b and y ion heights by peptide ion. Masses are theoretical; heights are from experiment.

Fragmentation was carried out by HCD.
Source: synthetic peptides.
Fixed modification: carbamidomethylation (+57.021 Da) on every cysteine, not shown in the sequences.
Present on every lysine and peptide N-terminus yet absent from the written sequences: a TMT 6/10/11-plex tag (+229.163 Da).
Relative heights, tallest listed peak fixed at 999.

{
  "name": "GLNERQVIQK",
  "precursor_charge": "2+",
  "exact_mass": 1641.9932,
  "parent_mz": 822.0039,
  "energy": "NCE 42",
  "mass_to_charge": [287.19,376.28,400.23,400.28,464.26,500.83,504.33,513.80,514.32,565.35,570.34,617.42,622.37,634.37,643.36,716.49,799.46,844.55,927.52,1000.65,1026.59,1139.67,1243.73,1267.73],
  "ab": [549,999,40,400,130,310,819,110,559,60,90,509,40,80,889,250,470,230,110,110,120,160,40,190],
  "ann": ["b1","y1","b5^2","b2","b6^2","y6^2","y2","b7^2","b3","y7^2","b8^2","y3","y8^2","b9^2","b4","y4","b5","y5","b6","y6","b7","b8","y8","b9"]
}

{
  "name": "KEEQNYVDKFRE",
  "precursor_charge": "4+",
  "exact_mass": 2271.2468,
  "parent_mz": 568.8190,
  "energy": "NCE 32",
  "mass_to_charge": [294.22,358.74,404.75,423.26,487.29,544.31,608.02,625.84,657.04,714.38,732.89],
  "ab": [125,250,999,250,250,749,375,250,125,125,624],
  "ann": ["b1^2","b2^2","y4^2","b3^2","b4^2","b5^2","b9^3","b6^2","b10^3","y9^2","b8^2"]
}

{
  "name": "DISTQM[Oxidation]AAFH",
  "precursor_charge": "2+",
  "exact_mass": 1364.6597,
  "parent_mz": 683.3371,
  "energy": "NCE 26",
  "mass_to_charge": [156.08,303.15,345.20,374.18,445.22,458.28,545.31,592.25,646.36,774.42,908.39,921.45,992.49,1021.48,1063.53,1210.60],
  "ab": [999,470,60,110,60,60,40,20,40,90,10,50,70,10,220,240],
  "ann": ["y1","y2","b1","y3","y4","b2","b3","y5","b4","b5","y8","b6","b7","y9","b8","b9"]
}

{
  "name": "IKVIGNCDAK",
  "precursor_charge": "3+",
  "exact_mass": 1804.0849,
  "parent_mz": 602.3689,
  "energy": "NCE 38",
  "mass_to_charge": [343.25,350.76,376.28,400.29,447.31,456.84,485.35,542.37,562.34,622.38,679.90,700.51,715.42,722.37,731.93,799.58,836.41,893.43,1006.52],
  "ab": [250,519,440,889,999,509,260,240,290,80,839,150,110,190,290,140,150,639,180],
  "ann": ["b1","b2^2","y1","b3^2","y2","b4^2","b5^2","b6^2","y3","b7^2","b8^2","b2","b9^2","y4","y9^2","b3","y5","y6","y7"]
}